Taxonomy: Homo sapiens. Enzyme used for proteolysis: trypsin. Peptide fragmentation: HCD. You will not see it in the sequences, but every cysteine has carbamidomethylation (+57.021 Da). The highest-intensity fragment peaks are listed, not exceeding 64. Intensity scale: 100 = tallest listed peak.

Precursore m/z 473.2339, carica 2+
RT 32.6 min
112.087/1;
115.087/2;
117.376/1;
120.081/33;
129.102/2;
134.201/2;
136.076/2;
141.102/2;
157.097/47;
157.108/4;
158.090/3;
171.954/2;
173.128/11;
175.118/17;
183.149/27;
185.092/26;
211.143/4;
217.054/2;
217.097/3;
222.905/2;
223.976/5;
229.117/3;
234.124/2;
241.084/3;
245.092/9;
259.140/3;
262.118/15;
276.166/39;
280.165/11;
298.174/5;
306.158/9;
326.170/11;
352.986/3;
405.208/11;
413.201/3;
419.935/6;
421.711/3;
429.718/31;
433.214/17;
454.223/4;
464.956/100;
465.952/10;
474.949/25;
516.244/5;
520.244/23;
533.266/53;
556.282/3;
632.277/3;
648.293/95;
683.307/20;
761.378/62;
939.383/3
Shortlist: {"SPLDQETR": 0.99}
Modified residues: none; Elemental formula: C38H64N12O16; Monoisotopic mass: 944.4563 Da; Precursor mass error: -3.3 ppm; Cleavages seen: 7 of 7; Source protein: Intraflagellar transport protein 140 homolog (IFT140, Q96RY7); Neutral mass: 944.453 Da; Stretches of unproven order: none
Fragment ions:
112.087	immonium R-NH3
157.097	a2
157.108	y1-H2O
158.090	y1-NH3
175.118	y1
183.149	int PL-CO
185.092	b2
211.143	int PL
229.117	int LD
259.140	y2-NH3
276.166	y2
280.165	b3-H2O
298.174	b3
326.170	int PLD
405.208	y3
413.201	b4
429.718	y7²⁺
516.244	y4-NH3
533.266	y4
648.293	y5
761.378	y6